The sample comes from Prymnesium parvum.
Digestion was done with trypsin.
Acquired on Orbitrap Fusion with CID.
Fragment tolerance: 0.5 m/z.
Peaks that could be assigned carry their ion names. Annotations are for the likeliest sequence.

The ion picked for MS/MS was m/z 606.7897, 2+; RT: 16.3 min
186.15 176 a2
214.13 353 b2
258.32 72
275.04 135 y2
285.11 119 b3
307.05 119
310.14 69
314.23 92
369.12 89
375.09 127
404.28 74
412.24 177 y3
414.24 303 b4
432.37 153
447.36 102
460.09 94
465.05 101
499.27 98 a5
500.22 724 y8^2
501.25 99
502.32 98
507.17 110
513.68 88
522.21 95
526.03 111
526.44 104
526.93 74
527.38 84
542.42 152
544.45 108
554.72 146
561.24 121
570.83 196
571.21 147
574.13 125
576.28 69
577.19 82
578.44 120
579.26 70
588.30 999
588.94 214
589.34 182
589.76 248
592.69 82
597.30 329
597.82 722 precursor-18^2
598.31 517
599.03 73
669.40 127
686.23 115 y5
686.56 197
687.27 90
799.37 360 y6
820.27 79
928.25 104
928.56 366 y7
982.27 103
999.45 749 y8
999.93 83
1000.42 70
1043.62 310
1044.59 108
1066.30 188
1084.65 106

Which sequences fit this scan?
1. NVAELC[Carbamidomethyl]NHQK, probability 99%

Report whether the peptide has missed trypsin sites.
Count: 0.

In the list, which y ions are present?
y2, y3, y5, y6, y7 and y8.

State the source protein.
DNA topoisomerase 1 (AB1Y20_000763, A0AB34KAH0), residues 631 to 640.